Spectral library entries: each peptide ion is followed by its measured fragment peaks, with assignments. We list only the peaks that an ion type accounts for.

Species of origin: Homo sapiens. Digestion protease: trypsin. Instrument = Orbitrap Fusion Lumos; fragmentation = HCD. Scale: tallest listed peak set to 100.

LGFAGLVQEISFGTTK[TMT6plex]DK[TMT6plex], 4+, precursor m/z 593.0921
• [120.081,27] <immonium F>
• [143.118,2] <a2>
• [171.113,3] <b2>
• [228.134,4] <VQ internal>
• [230.170,10] <intact tag>
• [240.098,2] <QE-H2O internal>
• [242.150,2] <AGL internal>
• [258.109,7] <QE internal>
• [276.135,3] <GFA internal>
• [318.181,4] <b3>
• [333.157,1] <GFAG internal>
• [341.219,2] <LVQ internal>
• [357.177,3] <VQE internal>
• [361.223,3] <a4>
• [371.194,2] <QEI internal>
• [376.276,16] <y1>
• [389.218,2] <b4>
• [398.239,2] <GLVQ internal>
• [418.245,7] <a5>
• [424.785,7] <y3++>
• [446.240,8] <b5>
• [470.263,1] <LVQE internal>
• [475.310,12] <y4++>
• [491.303,8] <y2>
• [525.832,16] <y5++>
• [531.330,7] <a6>
• [554.343,73] <y6++>
• [559.323,13] <b6>
• [618.872,5] <y7-H2O++>
• [627.877,38] <y7++>
• [630.397,3] <a7>
• [640.377,3] <b7-H2O>
• [658.392,5] <b7>
• [662.388,15] <y8-H2O++>
• [671.393,100] <y8++>
• [718.929,4] <y9-H2O++>
• [727.934,20] <y9++>
• [783.450,7] <y10-H2O++>
• [786.450,5] <b8>
• [792.456,15] <y10++>
• [847.479,3] <y11-H2O++>
• [847.974,5] <y11-NH3++>
• [856.484,7] <y11++>
• [887.494,2] <a9>
• [897.487,4] <b9-H2O>
• [906.020,2] <y12++>
• [915.493,11] <b9>
• [953.557,2] <y13-H2O++>
• [1097.606,5] <b11-H2O>
• [1107.674,1] <y6>
How sure: 99%

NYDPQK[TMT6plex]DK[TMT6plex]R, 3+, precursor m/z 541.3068
• [136.076,3] <immonium Y>
• [175.119,4] <y1>
• [230.170,9] <intact tag>
• [250.119,7] <a2>
• [261.087,2] <b2-NH3>
• [266.692,28] <y2++>
• [278.114,2] <b2>
• [393.141,1] <b3>
• [410.597,100] <y6+++>
• [448.939,1] <y7+++>
• [494.322,2] <y4-NH3++>
• [503.293,1] <y8+++>
• [532.378,3] <y2>
• [535.305,2] <p-H2O+++>
• [535.631,9] <p-NH3+++>
• [558.351,1] <y5-NH3++>
• [606.877,6] <y6-NH3++>
• [615.390,9] <y6++>
• [664.389,3] <y7-NH3++>
• [672.901,3] <y7++>
• [698.402,10] <DPQK[TMT6plex] internal>
• [724.393,3] <b8++>
• [754.436,1] <y8++>
• [1090.531,5] <b7>
How sure: 95%